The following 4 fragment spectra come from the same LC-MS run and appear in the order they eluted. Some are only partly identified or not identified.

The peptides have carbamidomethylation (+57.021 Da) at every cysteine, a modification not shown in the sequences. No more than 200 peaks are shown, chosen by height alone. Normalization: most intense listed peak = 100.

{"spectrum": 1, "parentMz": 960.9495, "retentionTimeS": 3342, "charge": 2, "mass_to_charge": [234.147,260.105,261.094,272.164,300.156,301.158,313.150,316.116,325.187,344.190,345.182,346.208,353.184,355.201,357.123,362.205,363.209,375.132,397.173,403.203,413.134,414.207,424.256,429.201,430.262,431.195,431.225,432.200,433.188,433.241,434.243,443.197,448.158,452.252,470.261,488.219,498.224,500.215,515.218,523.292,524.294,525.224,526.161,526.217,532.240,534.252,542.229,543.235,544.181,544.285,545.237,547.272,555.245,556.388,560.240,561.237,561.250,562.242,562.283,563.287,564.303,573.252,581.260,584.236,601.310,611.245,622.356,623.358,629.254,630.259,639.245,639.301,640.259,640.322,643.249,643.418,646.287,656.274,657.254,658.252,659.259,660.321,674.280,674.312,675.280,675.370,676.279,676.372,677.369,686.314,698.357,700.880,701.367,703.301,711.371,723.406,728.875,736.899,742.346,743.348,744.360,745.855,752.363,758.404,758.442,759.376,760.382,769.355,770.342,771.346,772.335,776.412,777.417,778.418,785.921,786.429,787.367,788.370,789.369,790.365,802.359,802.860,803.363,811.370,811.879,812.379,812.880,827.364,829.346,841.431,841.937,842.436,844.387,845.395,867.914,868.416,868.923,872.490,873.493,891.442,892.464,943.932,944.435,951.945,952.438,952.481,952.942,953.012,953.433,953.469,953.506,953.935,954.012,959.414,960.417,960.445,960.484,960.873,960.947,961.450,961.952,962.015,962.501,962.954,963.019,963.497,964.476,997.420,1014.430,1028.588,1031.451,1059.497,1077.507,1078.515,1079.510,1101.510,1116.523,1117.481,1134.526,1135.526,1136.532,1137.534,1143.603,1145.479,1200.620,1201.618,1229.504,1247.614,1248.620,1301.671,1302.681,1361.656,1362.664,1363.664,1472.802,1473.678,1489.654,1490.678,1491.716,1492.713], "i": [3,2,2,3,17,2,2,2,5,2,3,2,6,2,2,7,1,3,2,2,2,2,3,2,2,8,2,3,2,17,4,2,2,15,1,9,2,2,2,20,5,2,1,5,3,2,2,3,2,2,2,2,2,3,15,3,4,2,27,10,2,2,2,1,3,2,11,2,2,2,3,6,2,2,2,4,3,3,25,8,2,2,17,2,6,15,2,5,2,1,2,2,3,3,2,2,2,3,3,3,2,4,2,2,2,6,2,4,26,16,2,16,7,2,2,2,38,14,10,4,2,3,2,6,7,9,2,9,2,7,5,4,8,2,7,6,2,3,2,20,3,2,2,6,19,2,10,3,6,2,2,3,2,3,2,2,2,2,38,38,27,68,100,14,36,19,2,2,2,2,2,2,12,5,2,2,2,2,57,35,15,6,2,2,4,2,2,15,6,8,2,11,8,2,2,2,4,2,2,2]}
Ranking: no reliable match

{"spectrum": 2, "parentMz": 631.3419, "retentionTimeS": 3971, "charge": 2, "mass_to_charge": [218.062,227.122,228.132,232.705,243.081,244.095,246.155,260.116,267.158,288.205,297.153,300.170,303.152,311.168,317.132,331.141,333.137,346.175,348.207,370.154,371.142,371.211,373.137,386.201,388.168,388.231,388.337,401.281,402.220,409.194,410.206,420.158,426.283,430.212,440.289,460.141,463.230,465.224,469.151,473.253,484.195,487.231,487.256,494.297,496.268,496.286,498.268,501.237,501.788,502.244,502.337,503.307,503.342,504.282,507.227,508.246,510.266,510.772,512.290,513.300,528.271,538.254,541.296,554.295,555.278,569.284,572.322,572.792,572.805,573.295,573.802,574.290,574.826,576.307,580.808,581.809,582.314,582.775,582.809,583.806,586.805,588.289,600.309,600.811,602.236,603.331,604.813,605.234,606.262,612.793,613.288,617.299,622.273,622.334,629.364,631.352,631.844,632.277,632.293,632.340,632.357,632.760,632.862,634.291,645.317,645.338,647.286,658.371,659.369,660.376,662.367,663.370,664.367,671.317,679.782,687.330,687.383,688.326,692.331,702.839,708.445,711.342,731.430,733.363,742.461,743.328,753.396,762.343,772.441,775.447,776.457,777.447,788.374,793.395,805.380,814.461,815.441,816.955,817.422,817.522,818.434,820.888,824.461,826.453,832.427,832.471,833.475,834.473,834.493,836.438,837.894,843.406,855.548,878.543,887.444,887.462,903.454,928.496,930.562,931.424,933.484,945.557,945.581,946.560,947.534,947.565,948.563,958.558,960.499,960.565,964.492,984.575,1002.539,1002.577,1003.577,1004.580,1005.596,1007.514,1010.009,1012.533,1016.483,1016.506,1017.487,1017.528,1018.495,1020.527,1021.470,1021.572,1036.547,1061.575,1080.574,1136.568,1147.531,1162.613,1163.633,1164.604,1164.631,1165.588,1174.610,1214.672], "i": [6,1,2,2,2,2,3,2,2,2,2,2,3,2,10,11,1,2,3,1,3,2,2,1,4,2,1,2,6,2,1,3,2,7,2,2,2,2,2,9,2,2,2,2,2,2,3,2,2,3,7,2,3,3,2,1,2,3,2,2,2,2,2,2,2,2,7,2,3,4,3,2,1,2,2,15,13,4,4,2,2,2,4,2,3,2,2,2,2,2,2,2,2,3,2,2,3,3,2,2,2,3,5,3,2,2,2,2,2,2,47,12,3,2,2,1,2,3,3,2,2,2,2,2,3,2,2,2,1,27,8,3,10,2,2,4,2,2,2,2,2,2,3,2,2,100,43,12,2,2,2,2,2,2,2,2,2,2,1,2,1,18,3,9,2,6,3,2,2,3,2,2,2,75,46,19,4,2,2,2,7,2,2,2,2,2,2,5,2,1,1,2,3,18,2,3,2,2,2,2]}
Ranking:
#1 VCGLGLCTLLR [likely, 75%]
Fragment ions:
- 288.21: y2
- 401.28: y3
- 502.34: y4
- 662.37: y5
- 775.45: y6
- 388.23: y6(2+)
- 832.47: y7
- 945.56: y8
- 1002.58: y9
- 501.79: y9(2+)
- 1162.61: y10
- 581.81: y10(2+)
- 317.13: b3
- 430.21: b4
- 487.23: b5
- 600.31: b6
- 645.34: y5-NH3
- 814.46: y7-H2O
- 815.44: y7-NH3
- 984.58: y9-H2O
- 572.81: y10-H2O(2+)
- 573.30: y10-NH3(2+)
- 402.22: a4
- 572.32: a6
- 622.33: prec-H2O(2+)
- 218.06: int. CG
- 228.13: int. GLG
- 331.14: int. CGL
- 388.17: int. CGLG
- 503.34: y4+i
- 573.80: y10-NH3(2+)+i
- 582.31: y10(2+)+i
- 663.37: y5+i
- 776.46: y6+i
- 833.48: y7+i
- 834.47: y7+2i
- 946.56: y8+i
- 947.57: y8+2i
- 948.56: y8+3i
- 1003.58: y9+i
- 1004.58: y9+2i

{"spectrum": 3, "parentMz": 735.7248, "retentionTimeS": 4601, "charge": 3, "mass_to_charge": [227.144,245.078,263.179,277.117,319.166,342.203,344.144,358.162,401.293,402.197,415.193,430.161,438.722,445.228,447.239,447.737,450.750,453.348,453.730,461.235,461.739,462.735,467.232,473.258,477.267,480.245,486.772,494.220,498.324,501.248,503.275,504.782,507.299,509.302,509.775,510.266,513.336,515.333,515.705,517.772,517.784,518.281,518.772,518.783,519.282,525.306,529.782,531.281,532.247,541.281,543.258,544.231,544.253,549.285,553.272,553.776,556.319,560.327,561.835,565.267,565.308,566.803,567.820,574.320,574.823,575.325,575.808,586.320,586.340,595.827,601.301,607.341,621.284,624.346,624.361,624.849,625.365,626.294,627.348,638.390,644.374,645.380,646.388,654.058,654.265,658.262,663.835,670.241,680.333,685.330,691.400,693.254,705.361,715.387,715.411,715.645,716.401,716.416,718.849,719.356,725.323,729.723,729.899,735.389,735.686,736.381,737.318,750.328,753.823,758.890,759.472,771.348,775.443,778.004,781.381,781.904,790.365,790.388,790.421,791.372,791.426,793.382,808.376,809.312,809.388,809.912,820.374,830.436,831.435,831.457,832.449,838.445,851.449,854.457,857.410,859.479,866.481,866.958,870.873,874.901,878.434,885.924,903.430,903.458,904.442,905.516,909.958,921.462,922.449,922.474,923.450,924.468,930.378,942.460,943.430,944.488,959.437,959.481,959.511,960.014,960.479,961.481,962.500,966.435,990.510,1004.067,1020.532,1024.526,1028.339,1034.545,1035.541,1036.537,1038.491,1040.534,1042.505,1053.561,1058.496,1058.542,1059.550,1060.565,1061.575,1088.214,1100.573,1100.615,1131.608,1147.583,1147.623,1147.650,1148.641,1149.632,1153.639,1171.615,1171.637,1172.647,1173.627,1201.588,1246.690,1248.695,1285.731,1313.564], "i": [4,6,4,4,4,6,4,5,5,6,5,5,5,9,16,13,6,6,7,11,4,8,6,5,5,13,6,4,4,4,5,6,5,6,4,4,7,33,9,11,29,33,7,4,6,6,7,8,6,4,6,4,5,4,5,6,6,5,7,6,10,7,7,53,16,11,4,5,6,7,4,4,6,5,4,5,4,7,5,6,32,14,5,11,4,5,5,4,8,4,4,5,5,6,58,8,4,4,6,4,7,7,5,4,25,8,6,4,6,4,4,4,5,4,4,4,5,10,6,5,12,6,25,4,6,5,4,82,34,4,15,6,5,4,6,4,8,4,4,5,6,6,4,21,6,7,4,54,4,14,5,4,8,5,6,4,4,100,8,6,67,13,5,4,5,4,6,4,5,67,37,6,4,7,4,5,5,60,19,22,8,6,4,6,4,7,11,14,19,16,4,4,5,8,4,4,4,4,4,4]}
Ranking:
#1 LMQHPNSILIVEDAENIIR [near certain, 99%]
PTMs: none; Elemental formula: C96H161N27O30S; Precursor mass error: -4.4 ppm; Cleavage: one end was not made by the enzyme
Fragment ions:
- 515.33: y4
- 644.37: y5
- 715.41: y6
- 830.44: y7
- 959.48: y8
- 480.25: y8(2+)
- 1058.54: y9
- 529.78: y9(2+)
- 1171.64: y10
- 586.32: y10(2+)
- 808.38: b7
- 921.46: b8
- 461.24: b8(2+)
- 1034.55: b9
- 517.77: b9(2+)
- 1147.62: b10
- 574.32: b10(2+)
- 1246.69: b11
- 627.35: y5-NH3
- 942.46: y8-NH3
- 1040.53: y9-H2O
- 791.43: y14-NH3(2+)
- 790.37: b7-H2O
- 903.46: b8-H2O
- 904.44: b8-NH3
- 565.31: b10-H2O(2+)
- 729.72: prec-H2O(3+)
- 245.08: int. ED
- 342.20: int. IVE
- 344.14: int. VED
- 494.22: int. MQHP
- 525.31: int. PNSIL
- 638.39: int. PNSILI
- 461.74: b8(2+)+i
- 574.82: b10(2+)+i
- 575.33: b10(2+)+2i
- 645.38: y5+i
- 646.39: y5+2i
- 716.42: y6+i
- 791.37: b7-H2O+i
- 831.44: y7+i
- 960.48: y8+i
- 961.48: y8+2i
- 1035.54: b9+i
- 1036.54: b9+2i
- 1059.55: y9+i

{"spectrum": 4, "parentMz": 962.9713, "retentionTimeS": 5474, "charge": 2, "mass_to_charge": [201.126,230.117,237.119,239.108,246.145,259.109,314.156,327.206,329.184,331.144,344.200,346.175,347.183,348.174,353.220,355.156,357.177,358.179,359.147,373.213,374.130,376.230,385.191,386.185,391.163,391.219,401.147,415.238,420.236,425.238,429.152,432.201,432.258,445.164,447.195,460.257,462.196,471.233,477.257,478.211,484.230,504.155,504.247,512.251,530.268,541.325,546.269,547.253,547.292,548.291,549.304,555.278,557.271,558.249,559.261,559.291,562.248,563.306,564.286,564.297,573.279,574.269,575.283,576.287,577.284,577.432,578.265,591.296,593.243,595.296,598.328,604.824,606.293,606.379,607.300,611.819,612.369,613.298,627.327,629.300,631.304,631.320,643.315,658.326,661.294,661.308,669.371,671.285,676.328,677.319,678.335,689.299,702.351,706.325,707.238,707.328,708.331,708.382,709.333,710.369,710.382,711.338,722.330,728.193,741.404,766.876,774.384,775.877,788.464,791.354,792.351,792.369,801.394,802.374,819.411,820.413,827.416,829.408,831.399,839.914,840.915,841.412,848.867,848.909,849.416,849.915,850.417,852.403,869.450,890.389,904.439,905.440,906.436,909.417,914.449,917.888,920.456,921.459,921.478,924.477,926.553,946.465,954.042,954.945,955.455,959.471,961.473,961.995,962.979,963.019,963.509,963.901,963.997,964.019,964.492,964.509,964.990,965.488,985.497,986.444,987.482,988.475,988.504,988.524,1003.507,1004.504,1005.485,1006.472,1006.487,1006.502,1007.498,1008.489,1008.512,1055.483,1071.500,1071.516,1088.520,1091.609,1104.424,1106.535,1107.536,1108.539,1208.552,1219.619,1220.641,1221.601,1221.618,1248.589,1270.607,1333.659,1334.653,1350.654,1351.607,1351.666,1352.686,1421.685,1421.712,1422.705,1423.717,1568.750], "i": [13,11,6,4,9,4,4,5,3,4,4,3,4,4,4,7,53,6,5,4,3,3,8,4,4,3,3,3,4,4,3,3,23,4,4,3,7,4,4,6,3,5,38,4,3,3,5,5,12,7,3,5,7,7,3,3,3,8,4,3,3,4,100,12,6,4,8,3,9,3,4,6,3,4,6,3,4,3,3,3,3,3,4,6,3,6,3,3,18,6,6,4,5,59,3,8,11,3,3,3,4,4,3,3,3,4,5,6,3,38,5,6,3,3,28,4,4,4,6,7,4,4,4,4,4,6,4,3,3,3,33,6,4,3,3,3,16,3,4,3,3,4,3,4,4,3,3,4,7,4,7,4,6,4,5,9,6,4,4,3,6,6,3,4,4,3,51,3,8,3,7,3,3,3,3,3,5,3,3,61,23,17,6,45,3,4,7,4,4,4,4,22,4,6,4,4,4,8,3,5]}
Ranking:
#1 DIQFAMLTTLDEDGSLR [likely, 75%]
Fragment ions:
- 432.26: y4
- 676.33: y6
- 791.35: y7
- 904.44: y8
- 1005.49: y9
- 1106.54: y10
- 1219.62: y11
- 1350.65: y12
- 1421.69: y13
- 1568.75: y14
- 848.91: y15(2+)
- 357.18: b3
- 504.25: b4
- 575.28: b5
- 706.33: b6
- 819.41: b7
- 920.46: b8
- 987.48: y9-H2O
- 1088.52: y10-H2O
- 702.35: y13-H2O(2+)
- 775.88: y14-H2O(2+)
- 839.91: y15-H2O(2+)
- 557.27: b5-H2O
- 689.30: b6-NH3
- 801.39: b7-H2O
- 802.37: b7-NH3
- 201.13: a2
- 329.18: a3
- 547.29: a5
- 460.26: int. IQFA
- 478.21: int. QFAM
- 358.18: b3+i
- 548.29: a5+i
- 576.29: b5+i
- 707.33: b6+i
- 792.35: y7+i
- 820.41: b7+i
- 849.42: y15(2+)+i
- 849.92: y15(2+)+2i
- 850.42: y15(2+)+3i
- 905.44: y8+i
- 906.44: y8+2i
- 921.46: b8+i
- 1006.49: y9+i
- 1007.50: y9+2i
- 1107.54: y10+i
- 1108.54: y10+2i
- 1351.67: y12+i

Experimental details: Source organism: Adineta vaga. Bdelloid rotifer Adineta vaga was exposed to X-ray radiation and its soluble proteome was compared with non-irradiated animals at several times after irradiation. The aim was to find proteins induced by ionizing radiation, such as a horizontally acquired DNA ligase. Sample conditions: material: whole animal soluble protein extract. Digest: trypsin. The instrument used was timsTOF Pro.